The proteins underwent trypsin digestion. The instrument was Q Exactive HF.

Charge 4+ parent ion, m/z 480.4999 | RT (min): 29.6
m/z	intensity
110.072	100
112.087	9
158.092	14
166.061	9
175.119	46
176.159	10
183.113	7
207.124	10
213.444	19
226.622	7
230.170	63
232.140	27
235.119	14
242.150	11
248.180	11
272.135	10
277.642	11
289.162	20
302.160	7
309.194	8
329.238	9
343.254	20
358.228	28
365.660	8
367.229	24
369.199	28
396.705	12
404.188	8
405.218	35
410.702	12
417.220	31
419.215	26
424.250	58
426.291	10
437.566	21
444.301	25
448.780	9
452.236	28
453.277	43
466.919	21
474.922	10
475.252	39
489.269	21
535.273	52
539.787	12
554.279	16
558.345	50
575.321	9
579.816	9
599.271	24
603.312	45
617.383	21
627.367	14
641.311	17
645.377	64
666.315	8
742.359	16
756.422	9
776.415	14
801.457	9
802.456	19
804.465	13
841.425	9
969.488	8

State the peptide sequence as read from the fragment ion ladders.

The neutral mass of the precursor (m/z 480.4999, 4+) is 1917.970 Da.

Reading from the C-terminal end, the y series starts at water plus a proton (19.018):
y1 175.119: +156.101 = R
y2 289.162: +114.043 = N
y3 417.220: +128.058 = Q
y4 554.279: +137.059 = H
y5 641.311: +87.032 = S
y6 742.359: +101.048 = T
y7 841.425: +99.066 = V
y8 969.488: +128.063 = Q
Beyond the last y ion, up to the whole peptide (MH+): 949.49 = a stretch that the mass alone does not identify

For the b series, read from the N-terminus and start from a proton (1.007):
b1 358.228: +357.221 = Q with the terminal +229.16
b2 489.269: +131.041 = M
b3 603.312: +114.043 = N

The complement of y 969.488 lies 347.19 from b 603.312: a stretch that the mass alone does not identify

So far the sequence reads [+229.1629]-QMN{347.19}QVTSHQNR, with masses in place of the unread parts.

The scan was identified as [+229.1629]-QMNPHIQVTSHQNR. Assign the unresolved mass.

347.19: PHI, 347.196 by calculation
The whole peptide comes to 1917.979 Da, against 1917.970 measured.

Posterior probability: 0.99
Marked peaks:
- y1, 175.12
- y2, 289.16
- y3, 417.22
- y4, 554.28
- y4²⁺, 277.64
- y5, 641.31
- y6, 742.36
- y7, 841.43
- y8, 969.49
- b1, 358.23
- b2, 489.27
- b3, 603.31
- b5²⁺, 419.22
- b7²⁺, 539.79
- y1-NH3, 158.09
- y2-NH3, 272.14
- b5-NH3²⁺, 410.70
- a3, 575.32
- Imm-H, 110.07
- Imm-R-NH3, 112.09
- cleaved tag, 230.17